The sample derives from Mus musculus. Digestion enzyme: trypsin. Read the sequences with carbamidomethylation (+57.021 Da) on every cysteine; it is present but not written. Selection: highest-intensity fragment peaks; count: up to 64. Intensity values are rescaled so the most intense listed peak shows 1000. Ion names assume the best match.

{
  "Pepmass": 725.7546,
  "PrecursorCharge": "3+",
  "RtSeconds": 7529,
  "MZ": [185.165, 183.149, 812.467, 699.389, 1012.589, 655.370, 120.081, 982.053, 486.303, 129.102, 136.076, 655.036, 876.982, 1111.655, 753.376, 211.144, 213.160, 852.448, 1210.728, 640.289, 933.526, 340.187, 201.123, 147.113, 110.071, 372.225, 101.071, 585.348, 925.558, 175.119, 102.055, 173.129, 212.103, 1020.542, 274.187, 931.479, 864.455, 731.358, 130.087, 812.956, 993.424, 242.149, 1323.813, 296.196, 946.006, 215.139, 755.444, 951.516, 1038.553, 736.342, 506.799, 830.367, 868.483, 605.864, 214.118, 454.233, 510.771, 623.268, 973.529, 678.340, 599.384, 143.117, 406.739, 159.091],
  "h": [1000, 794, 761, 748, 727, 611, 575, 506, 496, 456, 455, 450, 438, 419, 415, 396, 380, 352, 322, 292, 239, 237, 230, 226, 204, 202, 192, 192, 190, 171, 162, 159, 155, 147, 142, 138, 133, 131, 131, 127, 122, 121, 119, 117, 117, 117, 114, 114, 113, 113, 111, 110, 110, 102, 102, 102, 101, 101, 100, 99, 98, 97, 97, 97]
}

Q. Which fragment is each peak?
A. 185.17 a2+, 183.15 int. PL-CO, 812.47 y8+, 699.39 y7+, 1012.59 y10+, 655.37 y19+++ iso1, 982.05 y19++, 129.10 y1-H2O+, 655.04 y19+++, 876.98 y17++, 1111.66 y11+, 211.14 int. PL, 213.16 b2+, 852.45 b8+, 1210.73 y12+, 933.53 y18++, 340.19 int. PLE, 201.12 y2-NH3+, 147.11 y1+, 372.23 y4+, 585.35 y6+, 925.56 y9+, 102.06 E immonium, 130.09 y1-NH3+, 1323.81 y13+, 755.44 y15++, 506.80 y10++, 605.86 y12++, 454.23 int. PLEN, 406.74 y8++

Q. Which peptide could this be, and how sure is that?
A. IVPLENGEIVVSLINGRPGAK, probability 0.99